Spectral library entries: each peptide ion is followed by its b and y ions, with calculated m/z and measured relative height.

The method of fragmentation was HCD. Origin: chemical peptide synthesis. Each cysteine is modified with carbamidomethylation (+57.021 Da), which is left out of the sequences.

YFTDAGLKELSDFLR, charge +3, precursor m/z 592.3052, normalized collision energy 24
175.119	1	y(1)
275.653	1	y(4)++
288.203	1	y(2)
311.139	18	b(2)
319.169	1	y(5)++
375.711	1	y(6)++
412.187	2	b(3)
435.271	3	y(3)
448.729	1	b(8)++
504.280	2	y(8)++
513.251	1	b(9)++
527.214	1	b(4)
550.298	2	y(4)
560.822	1	y(9)++
569.793	1	b(10)++
589.332	6	y(10)++
598.251	1	b(5)
613.309	1	b(11)++
624.851	14	y(11)++
637.330	7	y(5)
655.272	1	b(6)
670.822	1	b(12)++
682.364	11	y(12)++
732.888	100	y(13)++
750.414	3	y(6)
768.356	1	b(7)
806.422	24	y(14)++
879.457	3	y(7)
896.451	1	b(8)
1007.552	1	y(8)
1025.494	1	b(9)
1120.636	1	y(9)
1138.578	1	b(10)
1177.658	1	y(10)
1248.695	1	y(11)

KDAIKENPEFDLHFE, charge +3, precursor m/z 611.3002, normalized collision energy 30
148.060	18	y(1)
244.129	20	b(2)
295.129	87	y(2)
315.166	8	b(3)
343.198	6	b(6)++
400.219	8	b(7)++
404.187	5	y(6)++
428.250	31	b(4)
432.188	51	y(3)
448.745	9	b(8)++
513.267	92	b(9)++
517.235	100	y(8)++
545.272	49	y(4)
556.345	10	b(5)
574.256	5	y(9)++
586.801	4	b(10)++
644.314	80	b(11)++
660.299	36	y(5)
685.388	16	b(6)
700.856	44	b(12)++
702.825	20	y(11)++
759.367	11	y(12)++
769.386	39	b(13)++
794.886	29	y(13)++
799.431	29	b(7)
807.367	71	y(6)
852.399	80	y(14)++
936.410	20	y(7)
1033.463	48	y(8)
1147.505	10	y(9)
1276.548	5	y(10)
1400.706	4	b(12)

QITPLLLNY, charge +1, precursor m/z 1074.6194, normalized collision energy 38
182.081	7	y(1)
242.150	100	b(2)
296.124	36	y(2)
343.198	80	b(3)
440.250	11	b(4)
522.292	3	y(4)
553.334	18	b(5)
635.376	2	y(5)
666.419	7	b(6)
732.429	6	y(6)
779.503	1	b(7)
833.477	1	y(7)

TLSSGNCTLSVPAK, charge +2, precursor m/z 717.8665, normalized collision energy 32
147.113	12	y(1)
215.139	37	b(2)
218.150	9	y(2)
302.171	7	b(3)
315.203	100	y(3)
389.203	1	b(4)
414.271	11	y(4)
438.236	1	y(8)++
446.225	1	b(5)
495.258	1	y(9)++
501.303	14	y(5)
523.769	1	y(10)++
560.267	1	b(6)
567.285	1	y(11)++
610.801	1	y(12)++
614.387	8	y(6)
715.435	10	y(7)
720.298	3	b(7)
875.466	9	y(8)
934.430	1	b(9)
989.508	5	y(9)
1046.530	11	y(10)
1133.562	12	y(11)
1220.594	32	y(12)

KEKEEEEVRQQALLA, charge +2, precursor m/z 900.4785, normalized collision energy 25
203.139	2	y(2)
258.145	2	b(2)
386.240	5	b(3)
515.282	2	b(4)
644.325	3	b(5)
707.352	10	b(11)++
742.871	20	b(12)++
771.910	16	y(13)++
799.413	76	b(13)++
836.431	5	y(14)++
855.955	100	b(14)++
898.547	4	y(8)
902.410	4	b(7)
1001.479	4	b(8)
1027.589	5	y(9)
1156.632	4	y(10)
1157.580	3	b(9)
1285.638	3	b(10)
1414.717	4	y(12)

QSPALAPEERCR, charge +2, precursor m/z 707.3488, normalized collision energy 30
175.119	6	y(1)
216.098	12	b(2)
384.188	3	b(4)
423.698	3	y(6)++
459.217	5	y(7)++
491.251	15	y(3)
497.272	10	b(5)
551.277	12	y(9)++
568.309	11	b(6)
599.803	100	y(10)++
620.293	18	b(11)++
620.293	18	y(4)
643.320	18	y(11)++
846.389	29	y(6)
917.426	17	y(7)
1198.600	12	y(10)

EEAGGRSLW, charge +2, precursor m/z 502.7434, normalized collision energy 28
205.097	81	y(1)
259.092	28	b(2)
318.181	4	y(2)
330.130	2	b(3)
338.182	6	y(6)++
373.701	27	y(7)++
400.698	1	b(8)++
438.222	1	y(8)++
561.314	5	y(4)
618.336	23	y(5)
675.357	81	y(6)
687.306	2	b(7)
746.394	100	y(7)
800.390	12	b(8)
875.437	3	y(8)

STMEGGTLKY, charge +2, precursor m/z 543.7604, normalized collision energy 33
182.081	38	y(1)
189.087	77	b(2)
310.176	85	y(2)
320.127	5	b(3)
423.260	13	y(3)
449.170	6	b(4)
449.721	10	y(8)++
453.223	2	b(9)++
500.244	1	y(9)++
524.308	7	y(4)
581.329	13	y(5)
638.351	100	y(6)
664.261	2	b(7)
767.393	93	y(7)
898.434	98	y(8)
905.440	1	b(9)
999.482	5	y(9)

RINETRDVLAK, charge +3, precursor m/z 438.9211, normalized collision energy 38
147.113	17	y(1)
218.150	5	y(2)
270.192	2	b(2)
384.235	4	b(3)
385.717	4	b(6)++
443.230	100	b(7)++
492.765	22	b(8)++
513.278	9	b(4)
549.307	14	b(9)++
584.825	2	b(10)++
614.326	3	b(5)
984.522	2	b(8)
1097.606	1	b(9)

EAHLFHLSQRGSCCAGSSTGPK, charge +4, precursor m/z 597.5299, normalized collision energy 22
147.113	16	y(1)
338.146	17	b(3)
368.182	24	b(6)++
424.724	26	b(7)++
551.587	28	y(16)+++
561.921	48	b(14)+++
585.600	55	b(15)+++
633.320	100	y(7)
683.991	57	y(19)+++
704.357	25	y(8)
729.678	59	y(20)+++
735.357	32	b(6)
770.336	91	y(15)++
826.878	29	y(16)++
842.378	21	b(14)++

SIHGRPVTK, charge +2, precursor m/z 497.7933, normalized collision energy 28
147.113	6	y(1)
201.123	5	b(2)
248.160	4	y(2)
338.182	12	b(3)
397.735	100	y(7)++
424.741	5	b(8)++
444.282	3	y(4)
454.277	5	y(8)++
657.404	29	y(6)
747.426	4	b(7)
794.463	21	y(7)
848.474	5	b(8)

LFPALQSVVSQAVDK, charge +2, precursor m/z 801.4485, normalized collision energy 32
147.113	7	y(1)
261.160	14	b(2)
262.140	15	y(2)
358.213	3	b(3)
361.208	7	y(3)
429.250	7	b(4)
432.245	11	y(4)
530.785	1	y(10)++
542.334	4	b(5)
560.304	7	y(5)
587.327	1	y(11)++
647.336	29	y(6)
670.392	1	b(6)
671.372	100	y(13)++
744.906	11	y(14)++
746.404	39	y(7)
845.473	17	y(8)
932.505	60	y(9)
1060.563	38	y(10)
1173.647	30	y(11)
1244.684	17	y(12)
1341.737	32	y(13)

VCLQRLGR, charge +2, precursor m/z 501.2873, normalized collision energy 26
175.119	74	y(1)
232.140	14	y(2)
260.106	100	b(2)
345.224	41	y(3)
371.738	20	y(6)++
373.190	13	b(3)
451.753	42	y(7)++
657.350	17	b(5)
742.468	16	y(6)
827.456	79	b(7)

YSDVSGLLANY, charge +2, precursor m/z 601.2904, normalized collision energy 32
182.081	100	y(1)
251.103	21	b(2)
296.124	53	y(2)
366.130	38	b(3)
367.161	17	y(3)
480.245	13	y(4)
609.251	15	b(6)
722.336	55	b(7)
835.420	15	b(8)